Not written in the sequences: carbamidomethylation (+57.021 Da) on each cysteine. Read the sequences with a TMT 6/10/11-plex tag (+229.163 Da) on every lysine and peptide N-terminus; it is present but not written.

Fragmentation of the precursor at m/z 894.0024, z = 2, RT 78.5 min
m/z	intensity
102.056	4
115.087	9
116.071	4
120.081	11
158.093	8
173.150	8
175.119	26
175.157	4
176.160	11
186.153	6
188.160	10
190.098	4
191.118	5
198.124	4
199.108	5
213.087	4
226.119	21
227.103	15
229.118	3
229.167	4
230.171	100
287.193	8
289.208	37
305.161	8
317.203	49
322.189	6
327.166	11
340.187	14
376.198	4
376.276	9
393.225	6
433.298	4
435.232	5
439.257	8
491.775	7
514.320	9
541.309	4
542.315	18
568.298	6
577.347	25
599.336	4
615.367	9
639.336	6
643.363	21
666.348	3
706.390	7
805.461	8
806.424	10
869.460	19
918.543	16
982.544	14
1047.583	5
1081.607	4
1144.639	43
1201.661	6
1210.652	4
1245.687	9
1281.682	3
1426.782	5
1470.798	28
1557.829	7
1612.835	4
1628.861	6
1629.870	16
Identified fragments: 175.119 = y1 | 322.189 = y2 | 393.225 = y3 | 577.347 = y5 | 706.390 = y6 | 805.461 = y7 | 918.543 = y8 | 1047.583 = y9 | 1144.639 = y10 | 1245.687 = y11 | 1470.798 = y13 | 317.203 = b1 | 542.315 = b3 | 643.363 = b4 | 869.460 = b6 | 982.544 = b7 | 1081.607 = b8 | 1210.652 = b9 | 1281.682 = b10 | 158.093 = y1-17 | 305.161 = y2-17 | 376.198 = y3-17 | 289.208 = a1 | 514.320 = a3 | 615.367 = a4 | 198.124 = int. PQ-28 | 199.108 = int. TP | 226.119 = int. PQ | 227.103 = int. PE | 229.118 = int. VE | 327.166 = int. PQT | 340.187 = int. PEL | 439.257 = int. PELV | 568.298 = int. PELVE | 639.336 = int. PELVEA | 666.348 = int. PQTPEL | 102.056 = imm(E) | 120.081 = imm(F) | 230.171 = tag ion
Top candidate: SPQTPELVEALAFR
Probability correct: 0.99
Modified residues: only the fixed ones
Matched intensity: 79%
From protein: Constitutive coactivator of PPAR-gamma-like protein 1 (FAM120A, Q6A0A9)
Protein positions: 650-663
Species: Mus musculus

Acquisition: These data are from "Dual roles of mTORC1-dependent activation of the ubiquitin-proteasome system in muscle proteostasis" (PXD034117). Sample from Mus musculus. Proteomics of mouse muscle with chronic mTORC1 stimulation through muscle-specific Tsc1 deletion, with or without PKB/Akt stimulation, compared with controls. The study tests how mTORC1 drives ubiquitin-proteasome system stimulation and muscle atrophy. Sample details: material: skeletal muscle. Cleavage enzyme: trypsin. Instrument for these spectra: Q Exactive HF.